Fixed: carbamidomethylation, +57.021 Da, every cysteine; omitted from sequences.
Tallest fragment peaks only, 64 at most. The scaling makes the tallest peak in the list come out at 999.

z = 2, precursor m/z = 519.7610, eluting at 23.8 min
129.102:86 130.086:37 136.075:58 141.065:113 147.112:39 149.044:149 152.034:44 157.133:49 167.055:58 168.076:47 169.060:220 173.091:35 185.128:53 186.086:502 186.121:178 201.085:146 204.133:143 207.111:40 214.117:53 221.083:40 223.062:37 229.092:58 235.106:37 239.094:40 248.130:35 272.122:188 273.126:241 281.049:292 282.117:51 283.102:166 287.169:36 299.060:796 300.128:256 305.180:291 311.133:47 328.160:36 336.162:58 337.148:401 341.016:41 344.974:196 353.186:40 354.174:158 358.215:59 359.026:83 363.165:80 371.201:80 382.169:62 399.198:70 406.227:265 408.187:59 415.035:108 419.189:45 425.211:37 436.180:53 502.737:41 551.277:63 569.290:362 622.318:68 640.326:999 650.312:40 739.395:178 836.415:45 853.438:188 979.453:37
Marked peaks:
640.33  y6
186.09  b2
569.29  y5
305.18  y3
406.23  y4
300.13  b3
169.06  b2-17
853.44  y8
186.12  y2-18
739.40  y7
283.10  b3-17
204.13  y2
129.10  y1-18
371.20  a4
399.20  b4
622.32  y6-18
551.28  y5-18
382.17  b4-17
229.09  int(NN)
136.08  Y immonium
214.12  int(NV)
282.12  b3-18
168.08  b2-18
836.42  y8-17
207.11  int(AY-28)
147.11  y1
130.09  y1-17
235.11  int(AY)
328.16  int(NNV)
287.17  y3-18
Putative peptide: ANNVAYTTGK (secure, 99%)
Chemical formula: C44H71N13O16
Mass error: -6.5 ppm
Cleavages seen: 8 of 9
Protein: Gamma-butyrobetaine dioxygenase (BBOX1, O75936)
Organism: Homo sapiens

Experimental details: Material from Homo sapiens was analysed. The data were collected using HCD fragmentation.